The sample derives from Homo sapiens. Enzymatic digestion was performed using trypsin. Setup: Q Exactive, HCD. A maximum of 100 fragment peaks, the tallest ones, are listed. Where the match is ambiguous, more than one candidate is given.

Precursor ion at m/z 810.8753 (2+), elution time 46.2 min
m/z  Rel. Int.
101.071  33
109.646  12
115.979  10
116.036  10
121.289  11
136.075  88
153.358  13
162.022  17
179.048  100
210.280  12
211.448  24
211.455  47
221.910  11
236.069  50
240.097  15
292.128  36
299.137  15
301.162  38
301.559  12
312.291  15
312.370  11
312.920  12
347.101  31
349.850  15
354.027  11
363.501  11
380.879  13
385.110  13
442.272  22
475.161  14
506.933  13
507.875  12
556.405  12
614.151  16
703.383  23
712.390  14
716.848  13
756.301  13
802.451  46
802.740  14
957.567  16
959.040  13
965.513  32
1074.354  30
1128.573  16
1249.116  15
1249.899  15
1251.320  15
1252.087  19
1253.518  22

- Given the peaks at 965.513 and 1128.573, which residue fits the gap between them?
  The two peaks differ by 163.060; this matches tyrosine (Y), residue mass 163.063.

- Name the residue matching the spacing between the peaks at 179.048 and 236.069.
  The gap is 57.021, which matches glycine (G), residue mass 57.021.

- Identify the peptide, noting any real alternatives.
  [TMTpro]-HGGFVYYQEGC[Carbamidomethyl] [secure]

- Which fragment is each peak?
  m/z 179.048: y1
m/z 236.069: y2
m/z 442.272: b1
m/z 703.383: b4
m/z 802.451: b5
m/z 965.513: b6
m/z 1128.573: b7
m/z 347.101: y3-H2O
m/z 475.161: y4-H2O
m/z 101.071: immonium Q
m/z 136.075: immonium Y

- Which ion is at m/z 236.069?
  The ion y2 gives the peak at m/z 236.069; it corresponds to the last 2 residues (GC), charge 1+.

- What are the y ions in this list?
  y1 and y2.

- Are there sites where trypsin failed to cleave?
  Zero.